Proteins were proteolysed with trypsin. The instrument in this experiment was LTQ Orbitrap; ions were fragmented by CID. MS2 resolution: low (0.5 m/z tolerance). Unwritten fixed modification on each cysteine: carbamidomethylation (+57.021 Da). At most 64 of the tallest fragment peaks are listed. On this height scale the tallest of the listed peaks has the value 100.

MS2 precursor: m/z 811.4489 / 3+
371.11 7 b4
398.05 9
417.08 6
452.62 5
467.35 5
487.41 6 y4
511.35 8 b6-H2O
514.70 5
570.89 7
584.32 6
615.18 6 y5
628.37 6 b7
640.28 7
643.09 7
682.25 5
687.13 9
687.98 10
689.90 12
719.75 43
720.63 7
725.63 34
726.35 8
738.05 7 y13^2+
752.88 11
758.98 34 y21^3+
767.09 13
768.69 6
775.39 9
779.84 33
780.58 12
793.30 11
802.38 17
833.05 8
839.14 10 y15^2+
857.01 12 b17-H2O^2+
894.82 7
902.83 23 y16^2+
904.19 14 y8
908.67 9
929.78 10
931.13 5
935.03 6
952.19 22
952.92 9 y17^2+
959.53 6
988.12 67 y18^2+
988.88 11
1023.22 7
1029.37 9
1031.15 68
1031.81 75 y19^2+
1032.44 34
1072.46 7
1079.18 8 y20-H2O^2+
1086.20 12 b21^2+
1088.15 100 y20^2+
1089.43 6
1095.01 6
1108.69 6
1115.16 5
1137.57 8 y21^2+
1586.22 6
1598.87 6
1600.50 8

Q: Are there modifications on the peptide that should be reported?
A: No.

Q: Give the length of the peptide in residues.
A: It contains 23 residues.

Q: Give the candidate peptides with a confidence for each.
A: SAVISAVQTTIEKSIAMSKPKEN
Confidence: 0.99

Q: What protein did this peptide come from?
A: Pyrroline-5-carboxylate reductase (proC, A0A2T5IQG6), residues 250 to 272.

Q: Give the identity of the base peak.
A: The peak at m/z 1088.15 is assigned to y20^2+, which represents the last 20 residues (ISAVQTTIEKSIAMSKPKEN), charge 2+.

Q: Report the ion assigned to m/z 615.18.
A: m/z 615.18 is assigned as y5, that is, the last 5 residues (KPKEN), charge 1+.

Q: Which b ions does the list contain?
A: b4, b7 and b21.